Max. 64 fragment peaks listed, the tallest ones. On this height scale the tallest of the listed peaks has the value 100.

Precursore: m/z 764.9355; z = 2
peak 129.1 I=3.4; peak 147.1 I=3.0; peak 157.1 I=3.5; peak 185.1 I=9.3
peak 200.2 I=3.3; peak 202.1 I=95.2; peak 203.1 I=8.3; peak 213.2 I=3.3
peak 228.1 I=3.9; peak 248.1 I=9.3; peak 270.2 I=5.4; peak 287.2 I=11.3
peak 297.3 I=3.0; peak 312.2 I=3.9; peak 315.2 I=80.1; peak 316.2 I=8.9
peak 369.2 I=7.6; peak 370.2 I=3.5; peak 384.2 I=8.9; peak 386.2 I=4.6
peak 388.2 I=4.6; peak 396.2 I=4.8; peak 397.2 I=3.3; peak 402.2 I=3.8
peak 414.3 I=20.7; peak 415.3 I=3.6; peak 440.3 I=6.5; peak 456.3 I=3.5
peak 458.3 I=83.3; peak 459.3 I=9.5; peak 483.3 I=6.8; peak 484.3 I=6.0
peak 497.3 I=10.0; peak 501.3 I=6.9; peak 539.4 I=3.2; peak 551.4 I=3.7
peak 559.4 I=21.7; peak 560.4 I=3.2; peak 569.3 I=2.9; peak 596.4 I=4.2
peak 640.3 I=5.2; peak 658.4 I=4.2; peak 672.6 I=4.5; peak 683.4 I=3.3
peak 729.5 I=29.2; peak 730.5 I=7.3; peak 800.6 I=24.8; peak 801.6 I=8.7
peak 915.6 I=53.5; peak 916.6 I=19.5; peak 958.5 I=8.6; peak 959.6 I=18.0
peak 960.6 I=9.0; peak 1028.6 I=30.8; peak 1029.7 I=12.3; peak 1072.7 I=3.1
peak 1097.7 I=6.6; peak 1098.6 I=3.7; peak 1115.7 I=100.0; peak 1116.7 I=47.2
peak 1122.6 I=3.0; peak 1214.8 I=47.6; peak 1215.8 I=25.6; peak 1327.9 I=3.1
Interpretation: SNIVSIDAGLTPLTK
Conf.: 99%
Could also be: none
Modified residues: none
Precursor mass error: +3.7 ppm
Explained intensity: 84%
Bond coverage: 12 of 14
Protein: Threonine synthase (Nmar_1549, A9A4Z1)
Measured neutral mass: 1527.856 Da
Stretches of unproven order: S1-N2, P12-L13
Marked peaks: y1-18 (129.1) | y1 (147.1) | b2-17 (185.1) | b2 (202.1) | y2 (248.1) | a3 (287.2) | b3-18 (297.3) | b3 (315.2) | a4 (386.2) | b4-18 (396.2) | b4 (414.3) | b4+i (415.3) | y4-18 (440.3) | y4 (458.3) | y4+i (459.3) | b5-18 (483.3) | b5 (501.3) | y5 (559.4) | y5+i (560.4) | b6-18 (596.4) | y6 (672.6) | y7 (729.5) | y7+i (730.5) | y8 (800.6) | y8+i (801.6) | y9 (915.6) | y9+i (916.6) | y10 (1028.6) | y10+i (1029.7) | y11-18 (1097.7) | y11 (1115.7) | y11+i (1116.7) | y12 (1214.8) | y12+i (1215.8) | y13 (1327.9)

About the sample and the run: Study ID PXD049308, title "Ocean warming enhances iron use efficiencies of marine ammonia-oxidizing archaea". The sample originates from Nitrosopumilus maritimus SCM1. Experimental condition: strain: SCM1; material: whole cells; medium: trace metal clean medium with 1 mM ammonia. Protease used: trypsin. Data were collected on Orbitrap Fusion. Fragment masses are of low resolution, good to about 0.5 m/z.